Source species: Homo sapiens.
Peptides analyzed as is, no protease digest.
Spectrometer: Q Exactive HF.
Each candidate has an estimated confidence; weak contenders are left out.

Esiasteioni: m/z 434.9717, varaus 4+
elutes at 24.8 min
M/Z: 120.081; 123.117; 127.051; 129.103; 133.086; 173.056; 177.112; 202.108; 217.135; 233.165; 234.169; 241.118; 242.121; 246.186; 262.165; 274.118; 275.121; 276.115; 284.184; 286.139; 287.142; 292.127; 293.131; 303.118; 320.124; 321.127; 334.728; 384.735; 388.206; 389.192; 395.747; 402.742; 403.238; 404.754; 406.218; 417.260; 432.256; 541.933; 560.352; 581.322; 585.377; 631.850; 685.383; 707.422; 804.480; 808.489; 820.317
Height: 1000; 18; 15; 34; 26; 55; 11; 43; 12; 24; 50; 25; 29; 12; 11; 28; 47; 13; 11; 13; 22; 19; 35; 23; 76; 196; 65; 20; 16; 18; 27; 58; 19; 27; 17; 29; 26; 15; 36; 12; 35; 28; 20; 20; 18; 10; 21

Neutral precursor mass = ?
It is 1735.858 Da, since (m/z − 1.00728) × 4 gives that value.

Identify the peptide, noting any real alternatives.
LDDMTKNDPFKARVS - 0.99

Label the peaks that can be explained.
{"immonium F": 120.081, "y7^2+": 402.742, "y4": 432.256, "y14^3+": 541.933, "y5": 560.352, "y10^2+": 581.322, "y11^2+": 631.850, "y6": 707.422, "y7": 804.480}

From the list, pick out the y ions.
y4, y5, y6, y7, y10, y11 and y14.

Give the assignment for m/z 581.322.
m/z 581.322 corresponds to y10^2+, i.e. the last 10 residues (KNDPFKARVS), charge 2+.